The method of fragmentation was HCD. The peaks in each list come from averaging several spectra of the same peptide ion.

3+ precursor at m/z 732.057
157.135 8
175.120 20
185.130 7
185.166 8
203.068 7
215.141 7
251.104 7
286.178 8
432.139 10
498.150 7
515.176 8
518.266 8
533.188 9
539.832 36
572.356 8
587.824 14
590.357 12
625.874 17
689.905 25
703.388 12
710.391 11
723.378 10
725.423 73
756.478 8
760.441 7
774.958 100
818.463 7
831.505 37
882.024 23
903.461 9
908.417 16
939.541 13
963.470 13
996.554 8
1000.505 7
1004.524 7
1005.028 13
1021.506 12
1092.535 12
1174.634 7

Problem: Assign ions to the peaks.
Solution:
175.12	y1
539.83	y11++
590.36	y12++
625.87	y13++
689.91	y14++
725.42	y15++
774.96	y16++
831.51	y17++
882.02	y18++
939.54	y19++
996.55	y20++
203.07	b2
432.14	b4
533.19	b5
515.18	b5-H2O
215.14	internal-TI

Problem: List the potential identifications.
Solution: {"SDNDTIVAQATPPGRGGVGILR": "99%"}

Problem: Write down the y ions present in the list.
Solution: y1, y11, y12, y13, y14, y15, y16, y17, y18, y19 and y20.

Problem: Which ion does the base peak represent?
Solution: The ion y16++ gives the peak at m/z 774.958; it corresponds to the last 16 residues (VAQATPPGRGGVGILR), charge 2+.